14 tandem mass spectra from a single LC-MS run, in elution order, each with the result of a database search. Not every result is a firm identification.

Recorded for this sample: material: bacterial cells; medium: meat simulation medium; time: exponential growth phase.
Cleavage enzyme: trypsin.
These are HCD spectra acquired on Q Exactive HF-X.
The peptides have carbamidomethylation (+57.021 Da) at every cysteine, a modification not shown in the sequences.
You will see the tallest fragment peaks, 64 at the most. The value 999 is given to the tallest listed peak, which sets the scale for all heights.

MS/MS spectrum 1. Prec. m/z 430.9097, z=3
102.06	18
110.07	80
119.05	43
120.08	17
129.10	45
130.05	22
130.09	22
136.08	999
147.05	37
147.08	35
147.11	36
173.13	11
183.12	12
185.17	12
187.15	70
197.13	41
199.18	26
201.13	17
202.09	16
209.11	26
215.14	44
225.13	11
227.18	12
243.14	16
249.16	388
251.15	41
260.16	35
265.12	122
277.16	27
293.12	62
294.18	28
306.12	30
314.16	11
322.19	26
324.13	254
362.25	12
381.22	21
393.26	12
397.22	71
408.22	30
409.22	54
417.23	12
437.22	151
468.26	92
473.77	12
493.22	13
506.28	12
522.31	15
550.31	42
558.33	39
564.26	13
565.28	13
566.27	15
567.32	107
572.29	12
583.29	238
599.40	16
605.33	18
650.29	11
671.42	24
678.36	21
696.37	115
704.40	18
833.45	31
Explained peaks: {"147.11": "y1", "362.25": "y3", "605.33": "y5", "704.40": "y6", "833.45": "y7", "417.23": "y7²⁺", "473.77": "y8²⁺", "243.14": "b2", "129.10": "y1-H2O", "130.09": "y1-NH3", "408.22": "y7-H2O²⁺", "225.13": "b2-H2O", "102.06": "a1", "215.14": "a2"}
Rank 1: ELTIEVNESKK isolated at M+1
Estimated confidence: 0.90
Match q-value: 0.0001
Protein: ATP-dependent protease ATPase subunit HslU (hslU, A0AAW8RD43)
Organism: Carnobacterium divergens

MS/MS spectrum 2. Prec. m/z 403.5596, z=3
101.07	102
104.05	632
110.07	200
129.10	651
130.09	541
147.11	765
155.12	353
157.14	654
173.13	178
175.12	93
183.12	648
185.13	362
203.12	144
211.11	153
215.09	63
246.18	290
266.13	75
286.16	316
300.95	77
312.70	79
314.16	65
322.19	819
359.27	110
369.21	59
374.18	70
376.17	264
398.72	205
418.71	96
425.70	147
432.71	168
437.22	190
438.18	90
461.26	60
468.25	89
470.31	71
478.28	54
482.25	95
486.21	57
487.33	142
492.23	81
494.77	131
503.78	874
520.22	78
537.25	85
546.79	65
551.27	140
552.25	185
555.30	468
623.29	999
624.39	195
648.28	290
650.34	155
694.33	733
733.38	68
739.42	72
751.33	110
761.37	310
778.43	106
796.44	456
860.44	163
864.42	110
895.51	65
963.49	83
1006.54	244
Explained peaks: {"147.11": "y1", "246.18": "y2", "359.27": "y3", "487.33": "y4", "624.39": "y5", "312.70": "y5²⁺", "739.42": "y6", "796.44": "y7", "398.72": "y7²⁺", "895.51": "y8", "555.30": "y10²⁺", "314.16": "b3", "425.70": "b8²⁺", "963.49": "b9", "482.25": "b9²⁺", "129.10": "y1-H2O", "130.09": "y1-NH3", "470.31": "y4-NH3", "778.43": "y7-H2O", "546.79": "y10-NH3²⁺", "203.12": "a2", "286.16": "a3", "438.18": "GDHQ internal", "478.28": "HQLV internal", "101.07": "imm. Q", "104.05": "imm. M", "110.07": "imm. H"}
Rank 1: VMT[-18.0106]VGDHQLVK
Estimated confidence: 0.85
Mass error: +15.4 ppm
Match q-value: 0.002
Protein: Glyceraldehyde-3-phosphate dehydrogenase (gap, A0A2R7ZY66)
Organism: Carnobacterium divergens

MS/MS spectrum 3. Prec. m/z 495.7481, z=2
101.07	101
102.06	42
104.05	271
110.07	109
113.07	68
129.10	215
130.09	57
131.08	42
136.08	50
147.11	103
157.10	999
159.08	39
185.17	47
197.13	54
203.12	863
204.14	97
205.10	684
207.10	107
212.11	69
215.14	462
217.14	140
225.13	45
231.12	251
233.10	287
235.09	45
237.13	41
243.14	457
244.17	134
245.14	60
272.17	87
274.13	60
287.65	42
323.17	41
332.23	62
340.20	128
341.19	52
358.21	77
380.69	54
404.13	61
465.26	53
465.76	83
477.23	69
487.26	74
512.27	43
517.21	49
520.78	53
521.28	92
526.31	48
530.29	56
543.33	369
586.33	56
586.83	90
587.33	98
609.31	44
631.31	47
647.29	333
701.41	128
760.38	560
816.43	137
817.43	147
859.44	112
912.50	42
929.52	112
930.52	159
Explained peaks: {"147.11": "y1", "244.17": "y2", "358.21": "y3", "487.26": "y4", "647.29": "y5", "760.38": "y6", "380.69": "y6²⁺", "859.44": "y7", "231.12": "b2", "129.10": "y1-H2O", "130.09": "y1-NH3", "340.20": "y3-H2O", "203.12": "a2", "404.13": "CEN internal", "517.21": "ICEN internal", "102.06": "imm. E", "104.05": "imm. M"}
Rank 1: MVICENPK
Estimated confidence: 0.99
Mass error: +14.3 ppm
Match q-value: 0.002
Specificity: one end was not made by the enzyme

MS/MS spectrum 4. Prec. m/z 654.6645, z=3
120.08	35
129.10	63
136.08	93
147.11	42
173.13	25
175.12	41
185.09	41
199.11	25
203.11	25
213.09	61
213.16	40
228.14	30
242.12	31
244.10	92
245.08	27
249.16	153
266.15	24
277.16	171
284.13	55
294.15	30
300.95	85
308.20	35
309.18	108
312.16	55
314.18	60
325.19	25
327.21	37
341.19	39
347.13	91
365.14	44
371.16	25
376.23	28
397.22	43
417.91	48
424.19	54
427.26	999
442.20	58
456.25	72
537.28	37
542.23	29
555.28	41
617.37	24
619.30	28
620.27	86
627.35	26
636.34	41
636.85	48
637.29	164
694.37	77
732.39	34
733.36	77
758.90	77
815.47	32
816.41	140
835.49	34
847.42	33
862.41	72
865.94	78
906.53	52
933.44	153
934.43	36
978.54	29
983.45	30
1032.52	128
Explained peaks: {"147.11": "y1", "617.37": "y6", "309.18": "y6²⁺", "732.39": "y7", "847.42": "y8", "636.85": "y12²⁺", "694.37": "y13²⁺", "758.90": "y14²⁺", "816.41": "y15²⁺", "865.94": "y16²⁺", "129.10": "y1-H2O", "213.09": "b2-H2O", "312.16": "b3-H2O", "983.45": "b9-H2O", "203.11": "a2"}
Rank 1: ETVDEDGRVLDDASQALK isolated at M+1
Estimated confidence: 0.99
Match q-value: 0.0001
Protein: Endonuclease MutS2 (mutS2, A0AAW8RDT4)
Organism: Carnobacterium divergens

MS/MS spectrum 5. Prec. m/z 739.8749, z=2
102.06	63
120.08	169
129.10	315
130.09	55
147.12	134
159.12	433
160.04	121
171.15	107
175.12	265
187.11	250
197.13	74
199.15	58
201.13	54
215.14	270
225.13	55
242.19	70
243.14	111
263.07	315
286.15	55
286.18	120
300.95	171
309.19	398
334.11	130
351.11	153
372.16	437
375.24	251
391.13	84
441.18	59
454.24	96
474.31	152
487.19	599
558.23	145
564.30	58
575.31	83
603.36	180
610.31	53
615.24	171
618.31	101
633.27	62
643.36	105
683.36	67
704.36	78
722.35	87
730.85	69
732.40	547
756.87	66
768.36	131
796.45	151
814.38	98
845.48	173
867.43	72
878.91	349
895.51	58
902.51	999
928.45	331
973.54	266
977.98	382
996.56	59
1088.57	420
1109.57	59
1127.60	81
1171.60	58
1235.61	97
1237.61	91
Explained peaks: {"175.12": "y1", "375.24": "y3", "474.31": "y4", "603.36": "y5", "732.40": "y6", "845.48": "y7", "902.51": "y8", "973.54": "y9", "1088.57": "y10", "1235.61": "y11", "618.31": "y11²⁺", "243.14": "b2", "633.27": "b6", "225.13": "b2-H2O", "372.16": "b3-H2O", "487.19": "b4-H2O", "558.23": "b5-H2O", "102.06": "a1", "215.14": "a2", "159.12": "VS-CO internal", "187.11": "VS internal", "201.13": "SI internal", "263.07": "M[+15.9949]D internal", "334.11": "M[+15.9949]DA internal", "391.13": "M[+15.9949]DAG internal"}
Rank 1: EIM[+15.9949]DAGIEEVSIR isolated at M+1
Estimated confidence: 0.99
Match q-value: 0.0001
Protein: DNA-directed RNA polymerase subunit beta' (rpoC, A0A2R7ZTM7)
Organism: Carnobacterium divergens

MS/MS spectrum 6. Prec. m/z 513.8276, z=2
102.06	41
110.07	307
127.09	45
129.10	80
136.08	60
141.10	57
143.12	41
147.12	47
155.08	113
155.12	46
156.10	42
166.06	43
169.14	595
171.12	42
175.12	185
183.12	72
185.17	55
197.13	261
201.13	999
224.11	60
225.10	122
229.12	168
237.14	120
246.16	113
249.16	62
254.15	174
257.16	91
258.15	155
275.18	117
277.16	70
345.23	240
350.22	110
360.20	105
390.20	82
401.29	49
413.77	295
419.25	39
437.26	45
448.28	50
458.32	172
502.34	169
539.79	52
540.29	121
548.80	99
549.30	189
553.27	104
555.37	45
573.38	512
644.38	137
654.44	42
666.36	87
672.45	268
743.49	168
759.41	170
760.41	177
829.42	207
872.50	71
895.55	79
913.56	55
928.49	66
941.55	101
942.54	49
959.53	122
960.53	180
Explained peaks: {"175.12": "y1", "401.29": "y3", "502.34": "y4", "573.38": "y5", "672.45": "y6", "743.49": "y7", "413.77": "y8²⁺", "913.56": "y9", "201.13": "b2", "555.37": "y5-H2O", "654.44": "y6-H2O", "895.55": "y9-H2O", "448.28": "y9-H2O²⁺", "183.12": "b2-H2O", "254.15": "T[-18.0106]AV internal"}
Rank 1: LST[-18.0106]AVATILR
Estimated confidence: 0.85
Mass error: +16.9 ppm
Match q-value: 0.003
Protein: Large ribosomal subunit protein uL13 (rplM, A0A2R7ZU51)
Organism: Carnobacterium divergens

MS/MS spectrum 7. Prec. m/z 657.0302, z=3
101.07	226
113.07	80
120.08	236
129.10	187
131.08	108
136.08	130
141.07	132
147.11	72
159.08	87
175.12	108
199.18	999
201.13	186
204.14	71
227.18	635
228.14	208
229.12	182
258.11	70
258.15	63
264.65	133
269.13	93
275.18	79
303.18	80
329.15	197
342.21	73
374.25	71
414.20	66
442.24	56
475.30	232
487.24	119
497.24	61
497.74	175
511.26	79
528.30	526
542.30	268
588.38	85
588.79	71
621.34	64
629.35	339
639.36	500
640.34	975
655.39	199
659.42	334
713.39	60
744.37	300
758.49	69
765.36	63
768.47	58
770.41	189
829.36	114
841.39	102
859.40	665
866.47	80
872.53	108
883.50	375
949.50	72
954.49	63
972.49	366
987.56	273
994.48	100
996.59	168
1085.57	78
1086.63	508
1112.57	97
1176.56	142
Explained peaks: {"175.12": "y1", "303.18": "y3", "528.30": "y5", "264.65": "y5²⁺", "629.35": "y6", "744.37": "y7", "859.40": "y8", "972.49": "y9", "1085.57": "y10", "229.12": "b2", "342.21": "b3", "713.39": "b6", "770.41": "b7", "883.50": "b8", "996.59": "b9", "841.39": "y8-H2O", "866.47": "b8-NH3", "201.13": "a2", "101.07": "imm. Q"}
Rank 1: DLLKNEGIIIDDTPQGAR isolated at M+1
Estimated confidence: 0.99
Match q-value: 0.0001
Protein: Cysteine--tRNA ligase (cysS, A0A2R7ZQV7)
Organism: Carnobacterium divergens

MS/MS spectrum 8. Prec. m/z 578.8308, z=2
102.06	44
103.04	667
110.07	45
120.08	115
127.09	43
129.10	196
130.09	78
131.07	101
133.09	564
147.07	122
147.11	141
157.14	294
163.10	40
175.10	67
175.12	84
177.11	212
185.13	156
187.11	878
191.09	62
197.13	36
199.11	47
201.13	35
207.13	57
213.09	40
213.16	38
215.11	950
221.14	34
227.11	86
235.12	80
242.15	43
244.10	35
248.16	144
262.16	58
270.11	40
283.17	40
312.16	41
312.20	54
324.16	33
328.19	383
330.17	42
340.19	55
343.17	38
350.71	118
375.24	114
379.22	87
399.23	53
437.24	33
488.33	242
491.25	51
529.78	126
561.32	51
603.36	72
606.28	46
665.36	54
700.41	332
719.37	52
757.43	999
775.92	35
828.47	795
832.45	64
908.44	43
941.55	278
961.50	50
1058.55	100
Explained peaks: {"175.12": "y1", "262.16": "y2", "375.24": "y3", "488.33": "y4", "603.36": "y5", "700.41": "y6", "350.71": "y6²⁺", "757.43": "y7", "379.22": "y7²⁺", "828.47": "y8", "941.55": "y9", "215.11": "b2", "328.19": "b3", "399.23": "b4", "187.11": "a2", "157.14": "LA-CO internal", "185.13": "LA internal", "201.13": "LS internal", "213.09": "PD internal", "213.16": "VL internal", "242.15": "LAG internal", "270.11": "GPD internal"}
Rank 1: DVLAGPDILSR isolated at M+1
Estimated confidence: 0.99
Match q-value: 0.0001
Protein: Ribonuclease J (rnj, A0A2R8A0Y3)
Organism: Carnobacterium divergens

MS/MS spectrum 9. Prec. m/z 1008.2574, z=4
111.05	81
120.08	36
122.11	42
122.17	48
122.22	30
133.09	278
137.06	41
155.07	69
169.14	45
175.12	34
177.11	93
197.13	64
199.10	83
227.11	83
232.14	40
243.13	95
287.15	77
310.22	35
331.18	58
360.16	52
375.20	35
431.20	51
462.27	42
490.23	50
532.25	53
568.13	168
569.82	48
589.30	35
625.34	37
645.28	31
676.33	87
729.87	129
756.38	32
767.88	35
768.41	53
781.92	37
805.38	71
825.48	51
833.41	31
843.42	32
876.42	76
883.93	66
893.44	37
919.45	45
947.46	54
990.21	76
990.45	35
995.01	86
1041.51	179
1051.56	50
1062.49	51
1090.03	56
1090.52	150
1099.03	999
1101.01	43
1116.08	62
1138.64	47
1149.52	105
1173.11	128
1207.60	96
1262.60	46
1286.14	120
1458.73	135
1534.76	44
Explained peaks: {"175.12": "y1", "232.14": "y2", "490.23": "y4", "589.30": "y5", "676.33": "y6", "805.38": "y7", "876.42": "y8", "947.46": "y9", "1062.49": "y10", "1149.52": "y11", "1262.60": "y12", "1458.73": "y14", "729.87": "y14²⁺", "1138.64": "b10", "569.82": "b10²⁺", "781.92": "b14²⁺", "995.01": "b18²⁺", "1051.56": "b19²⁺", "1116.08": "b20²⁺", "1173.11": "b21²⁺", "1286.14": "b23²⁺", "227.11": "b2-NH3", "310.22": "PVL internal"}
Rank 1: KDQSNVQKPIPPTEPEAEIENPEPVLSDAAESVEEGR isolated at M+1
Estimated confidence: 0.98
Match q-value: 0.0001
Protein: Adhesin domain-containing protein (CKN69_00425, A0A7Z8G5Q1)
Organism: Carnobacterium divergens

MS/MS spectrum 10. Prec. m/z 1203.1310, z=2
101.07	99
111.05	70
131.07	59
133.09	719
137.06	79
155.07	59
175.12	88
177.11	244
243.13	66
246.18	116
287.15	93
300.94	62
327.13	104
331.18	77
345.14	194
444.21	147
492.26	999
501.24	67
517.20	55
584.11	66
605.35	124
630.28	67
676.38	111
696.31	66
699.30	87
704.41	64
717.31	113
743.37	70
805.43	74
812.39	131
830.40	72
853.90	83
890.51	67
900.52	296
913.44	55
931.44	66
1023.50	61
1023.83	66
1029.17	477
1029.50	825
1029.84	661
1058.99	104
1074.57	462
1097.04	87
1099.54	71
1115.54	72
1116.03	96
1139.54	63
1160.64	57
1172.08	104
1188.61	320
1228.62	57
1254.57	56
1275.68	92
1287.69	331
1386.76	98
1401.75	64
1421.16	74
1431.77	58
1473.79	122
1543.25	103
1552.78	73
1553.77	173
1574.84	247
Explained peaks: {"175.12": "y1", "492.26": "y4", "605.35": "y5", "676.38": "y6", "805.43": "y7", "1074.57": "y10", "1188.61": "y11", "1287.69": "y12", "1386.76": "y13", "1473.79": "y14", "1574.84": "y15", "345.14": "b3", "444.21": "b4", "501.24": "b5", "717.31": "b7", "830.40": "b8", "931.44": "b9", "327.13": "b3-H2O", "699.30": "b7-H2O", "812.39": "b8-H2O", "913.44": "b9-H2O", "1099.54": "b11-H2O", "101.07": "imm. Q"}
Rank 1: DTQVGDTITSVVNPATEALPGYR isolated at M+1
Estimated confidence: 0.90
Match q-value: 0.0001
Protein: Elongation factor 4 (lepA, A0A2R7ZZX2)
Organism: Carnobacterium divergens

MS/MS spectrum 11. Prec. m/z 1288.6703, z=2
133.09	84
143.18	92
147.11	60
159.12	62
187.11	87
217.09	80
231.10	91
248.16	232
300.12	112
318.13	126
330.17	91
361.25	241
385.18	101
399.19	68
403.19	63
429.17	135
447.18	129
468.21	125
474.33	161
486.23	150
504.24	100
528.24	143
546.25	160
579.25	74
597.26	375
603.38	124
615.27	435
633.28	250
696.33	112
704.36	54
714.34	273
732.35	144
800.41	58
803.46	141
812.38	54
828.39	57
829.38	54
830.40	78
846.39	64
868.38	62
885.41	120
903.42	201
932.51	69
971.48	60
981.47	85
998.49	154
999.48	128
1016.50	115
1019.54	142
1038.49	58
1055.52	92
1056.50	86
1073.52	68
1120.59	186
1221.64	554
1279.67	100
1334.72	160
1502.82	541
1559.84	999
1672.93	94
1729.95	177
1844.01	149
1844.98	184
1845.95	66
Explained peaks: {"147.11": "y1", "248.16": "y2", "361.25": "y3", "474.33": "y4", "603.38": "y5", "803.46": "y7", "932.51": "y8", "1019.54": "y9", "1120.59": "y10", "1221.64": "y11", "1334.72": "y12", "1502.82": "y14", "1559.84": "y15", "1672.93": "y16", "1729.95": "y17", "1844.01": "y18", "187.11": "b2", "403.19": "b4", "504.24": "b5", "633.28": "b6", "732.35": "b7", "846.39": "b8", "903.42": "b9", "1016.50": "b10", "1073.52": "b11", "385.18": "b4-H2O", "486.23": "b5-H2O", "615.27": "b6-H2O", "714.34": "b7-H2O", "828.39": "b8-H2O", "885.41": "b9-H2O", "998.49": "b10-H2O", "999.48": "b10-NH3", "1055.52": "b11-H2O", "1056.50": "b11-NH3", "159.12": "a2", "704.36": "a7", "1279.67": "prec-NH3²⁺", "217.09": "SE internal", "231.10": "ET internal", "300.12": "SET-H2O internal", "318.13": "SET internal", "330.17": "TEV internal", "447.18": "SETE internal"}
Rank 1: SVSETEVNGLGPAITTSEAEELLTK isolated at M+1
Estimated confidence: 0.99
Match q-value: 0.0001
Protein: Tagatose-6-phosphate kinase (pfkB, A0A7Z8CY49)
Organism: Carnobacterium divergens

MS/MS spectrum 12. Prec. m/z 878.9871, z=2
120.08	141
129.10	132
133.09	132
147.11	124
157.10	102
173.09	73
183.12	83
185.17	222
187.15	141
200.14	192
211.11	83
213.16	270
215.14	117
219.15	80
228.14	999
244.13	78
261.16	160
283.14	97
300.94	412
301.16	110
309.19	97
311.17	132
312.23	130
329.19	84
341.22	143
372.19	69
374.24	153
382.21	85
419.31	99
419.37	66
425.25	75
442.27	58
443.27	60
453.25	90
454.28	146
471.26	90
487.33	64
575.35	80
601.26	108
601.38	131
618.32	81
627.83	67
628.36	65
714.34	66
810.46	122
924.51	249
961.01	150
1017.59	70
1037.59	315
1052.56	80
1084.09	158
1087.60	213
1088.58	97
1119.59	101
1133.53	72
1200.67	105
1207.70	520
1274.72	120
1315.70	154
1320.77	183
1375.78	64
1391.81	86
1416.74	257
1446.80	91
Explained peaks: {"147.11": "y1", "261.16": "y2", "374.24": "y3", "487.33": "y4", "601.38": "y5", "1087.60": "y9", "1200.67": "y10", "1315.70": "y11", "1416.74": "y12", "228.14": "b2", "341.22": "b3", "442.27": "b4", "129.10": "y1-H2O", "244.13": "y2-NH3", "211.11": "b2-NH3", "425.25": "b4-NH3", "200.14": "a2", "311.17": "NIT-H2O internal", "329.19": "NIT internal", "120.08": "imm. F"}
Rank 1: LNITDIN[-17.0265]EFINILNK
Estimated confidence: 0.70

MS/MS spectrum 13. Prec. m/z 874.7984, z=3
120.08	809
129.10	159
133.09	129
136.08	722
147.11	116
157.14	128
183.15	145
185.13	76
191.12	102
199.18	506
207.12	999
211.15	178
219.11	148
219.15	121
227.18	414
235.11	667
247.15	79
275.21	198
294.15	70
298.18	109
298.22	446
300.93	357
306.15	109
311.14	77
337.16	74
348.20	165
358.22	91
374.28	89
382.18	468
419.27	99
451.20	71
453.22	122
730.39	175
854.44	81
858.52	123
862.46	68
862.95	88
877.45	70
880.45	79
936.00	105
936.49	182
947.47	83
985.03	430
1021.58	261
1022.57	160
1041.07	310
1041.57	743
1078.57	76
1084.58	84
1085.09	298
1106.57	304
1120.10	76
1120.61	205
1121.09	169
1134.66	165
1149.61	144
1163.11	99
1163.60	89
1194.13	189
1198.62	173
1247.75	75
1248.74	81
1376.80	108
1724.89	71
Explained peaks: {"147.11": "y1", "275.21": "y2", "374.28": "y3", "858.52": "y7", "1021.58": "y8", "1134.66": "y9", "1247.75": "y10", "1376.80": "y11", "862.46": "y14²⁺", "936.00": "y15²⁺", "1041.07": "y17²⁺", "1084.58": "y18²⁺", "1120.10": "y19²⁺", "235.11": "b2", "382.18": "b3", "453.22": "b4", "129.10": "y1-H2O", "207.12": "a2", "183.15": "PL-CO internal", "191.12": "FA-CO internal", "199.18": "LL-CO internal", "211.15": "PL internal", "219.11": "FA internal", "227.18": "LL internal", "298.18": "SPL internal", "306.15": "FAS internal", "311.14": "YF internal", "348.20": "LFS internal", "358.22": "PLF internal", "120.08": "imm. F", "136.08": "imm. Y", "936.49": "y15²⁺+i", "1041.57": "y17²⁺+i", "1085.09": "y18²⁺+i", "1120.61": "y19²⁺+i", "1248.74": "y10+i"}
Rank 1: AYFASPLFSEMELLYNEQLVKK isolated at M+2
Estimated confidence: 0.99
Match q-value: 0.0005

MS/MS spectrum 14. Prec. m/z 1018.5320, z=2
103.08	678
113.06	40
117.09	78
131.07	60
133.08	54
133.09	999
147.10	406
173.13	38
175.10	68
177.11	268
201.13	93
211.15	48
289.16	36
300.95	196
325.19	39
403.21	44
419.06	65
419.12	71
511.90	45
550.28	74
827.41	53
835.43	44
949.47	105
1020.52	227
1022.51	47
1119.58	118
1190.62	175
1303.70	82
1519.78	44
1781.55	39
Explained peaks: {"289.16": "y2", "403.21": "y3", "550.28": "y4", "835.43": "y6", "949.47": "y7", "1020.52": "y8", "1119.58": "y9", "1190.62": "y10", "1303.70": "y11", "1519.78": "y13", "201.13": "b2", "827.41": "b8-H2O", "173.13": "a2"}
Rank 1: SLVSESEIAVANWVFNNR isolated at M+1
Estimated confidence: 0.99
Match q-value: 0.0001
Protein: histidine kinase (CKN69_03190, A0A7Z8CZS7)
Organism: Carnobacterium divergens